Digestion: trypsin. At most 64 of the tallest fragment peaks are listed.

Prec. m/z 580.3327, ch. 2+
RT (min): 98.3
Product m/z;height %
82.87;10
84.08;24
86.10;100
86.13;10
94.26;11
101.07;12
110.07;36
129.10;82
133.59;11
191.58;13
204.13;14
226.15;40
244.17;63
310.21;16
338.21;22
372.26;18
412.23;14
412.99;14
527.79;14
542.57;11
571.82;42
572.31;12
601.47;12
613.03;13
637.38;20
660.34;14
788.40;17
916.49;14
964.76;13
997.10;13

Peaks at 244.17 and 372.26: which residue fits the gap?
Gap of 128.09 observed, consistent with residue mass 128.09 for lysine (K).

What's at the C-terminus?
K (lysine).

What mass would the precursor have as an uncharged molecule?
The expression (m/z − 1.00728) × 2 evaluates to 1158.651 Da.

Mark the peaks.
244.17,y(2) +PK
372.26,y(3) +K
637.38,y(5) +HQ
338.21,b(3) +[-17.0265]-QLI
660.34,b(6) +ANH
788.40,b(7) +Q
916.49,b(8) +K
129.10,y(1)-18
226.15,y(2)-18
310.21,a(3)
571.82,precursor-17(2+)
84.08,immonium K-17
86.10,immonium L/I
101.07,immonium Q
110.07,immonium H

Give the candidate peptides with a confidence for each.
[-17.0265]-QLIANHQKPK
Match confidence: very high

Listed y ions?
y2, y3 and y5.

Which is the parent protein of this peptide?
Potassium channel protein (kch, A0A377RLP7, Helicobacter pylori), residues 362 to 371 (other genes whose proteins hold it: 5).